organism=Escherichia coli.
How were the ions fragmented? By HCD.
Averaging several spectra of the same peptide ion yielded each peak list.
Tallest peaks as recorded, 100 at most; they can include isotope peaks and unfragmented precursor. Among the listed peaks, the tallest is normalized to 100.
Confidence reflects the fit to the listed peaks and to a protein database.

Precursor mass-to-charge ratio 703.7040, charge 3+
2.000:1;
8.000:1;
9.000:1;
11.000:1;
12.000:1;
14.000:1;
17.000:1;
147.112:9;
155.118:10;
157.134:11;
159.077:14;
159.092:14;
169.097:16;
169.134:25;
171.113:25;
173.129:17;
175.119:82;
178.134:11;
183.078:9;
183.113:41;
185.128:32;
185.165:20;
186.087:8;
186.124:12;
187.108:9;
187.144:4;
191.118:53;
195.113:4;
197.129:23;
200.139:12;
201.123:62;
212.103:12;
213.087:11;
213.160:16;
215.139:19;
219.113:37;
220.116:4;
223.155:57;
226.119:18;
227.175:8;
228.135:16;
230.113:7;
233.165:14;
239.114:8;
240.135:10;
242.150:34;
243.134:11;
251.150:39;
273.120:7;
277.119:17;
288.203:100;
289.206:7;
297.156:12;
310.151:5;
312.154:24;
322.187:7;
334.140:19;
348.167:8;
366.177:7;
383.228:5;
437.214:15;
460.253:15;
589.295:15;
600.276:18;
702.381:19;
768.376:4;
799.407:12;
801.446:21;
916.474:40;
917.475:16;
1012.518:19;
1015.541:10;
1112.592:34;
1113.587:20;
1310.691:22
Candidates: {"HIDAYKAPTPVDVIEGDIR": "99%"}
Modifications: none; Intensity explained: 55%; Cleavages seen: 13 of 18; From protein: Carboxy-S-adenosyl-L-methionine synthase (cmoA, P76290); Position in protein: 101-119; Order taken from the database: H1-I2, K6-A7, P8-T9, V13-I14, G16-D17
Assignments: [(175.119, "y1"), (288.203, "y2"), (460.253, "y4"), (589.295, "y5"), (801.446, "y7"), (916.474, "y8"), (1015.541, "y9"), (1112.592, "y10"), (1310.691, "y12"), (251.150, "b2"), (366.177, "b3"), (437.214, "b4"), (219.113, "b4(2+)"), (600.276, "b5"), (799.407, "b7"), (348.167, "b3-H2O"), (223.155, "a2"), (169.097, "internal AP"), (169.134, "internal PV-CO"), (185.165, "internal VI-CO"), (197.129, "internal PV"), (200.139, "internal KA"), (213.160, "internal VI"), (215.139, "internal IE-CO"), (243.134, "internal IE"), (312.154, "internal PVD"), (289.206, "y2 13C"), (917.475, "y8 13C"), (1113.587, "y10 13C")]